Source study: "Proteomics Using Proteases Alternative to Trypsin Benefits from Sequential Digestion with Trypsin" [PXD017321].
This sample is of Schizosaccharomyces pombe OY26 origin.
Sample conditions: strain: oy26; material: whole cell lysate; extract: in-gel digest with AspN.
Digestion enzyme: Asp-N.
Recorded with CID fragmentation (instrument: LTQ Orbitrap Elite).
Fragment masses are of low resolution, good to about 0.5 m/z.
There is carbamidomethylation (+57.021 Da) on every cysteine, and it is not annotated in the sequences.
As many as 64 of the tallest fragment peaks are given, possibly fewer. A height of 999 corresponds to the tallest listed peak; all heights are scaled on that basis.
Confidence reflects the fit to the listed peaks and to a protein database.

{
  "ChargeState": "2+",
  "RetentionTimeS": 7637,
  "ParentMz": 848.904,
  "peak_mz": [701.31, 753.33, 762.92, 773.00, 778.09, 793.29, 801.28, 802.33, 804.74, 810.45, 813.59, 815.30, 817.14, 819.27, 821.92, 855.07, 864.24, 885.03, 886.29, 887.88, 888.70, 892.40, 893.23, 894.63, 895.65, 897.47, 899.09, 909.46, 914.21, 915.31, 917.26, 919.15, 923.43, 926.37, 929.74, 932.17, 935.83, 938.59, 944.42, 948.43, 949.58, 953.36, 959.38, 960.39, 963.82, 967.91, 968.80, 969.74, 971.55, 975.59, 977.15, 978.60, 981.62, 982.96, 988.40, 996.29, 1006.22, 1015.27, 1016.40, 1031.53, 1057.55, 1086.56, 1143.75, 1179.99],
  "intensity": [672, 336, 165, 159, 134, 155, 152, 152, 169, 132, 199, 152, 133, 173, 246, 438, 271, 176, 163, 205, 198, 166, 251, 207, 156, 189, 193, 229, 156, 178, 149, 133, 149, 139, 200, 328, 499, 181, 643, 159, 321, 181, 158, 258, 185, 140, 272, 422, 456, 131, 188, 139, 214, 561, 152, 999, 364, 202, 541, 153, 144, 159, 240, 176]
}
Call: DQPVEAIGWPLCQPS
Conf.: 90%
PTMs: only the fixed ones; Molecular formula: C75H113N19O24S; Calculated monoisotopic mass: 1695.7927 Da; Backbone bonds with an ion: 4 of 14; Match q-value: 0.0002; Neutral mass: 1695.793 Da; Residues the ladder does not order: D1-A6, P10-S15
Assignments:
| m/z | ion |
|---|---|
| 701.31 | y6 |
| 944.42 | y8 |
| 753.33 | b7 |
| 1057.55 | y9 |
| 926.37 | y8-H2O |
| 810.45 | b8 |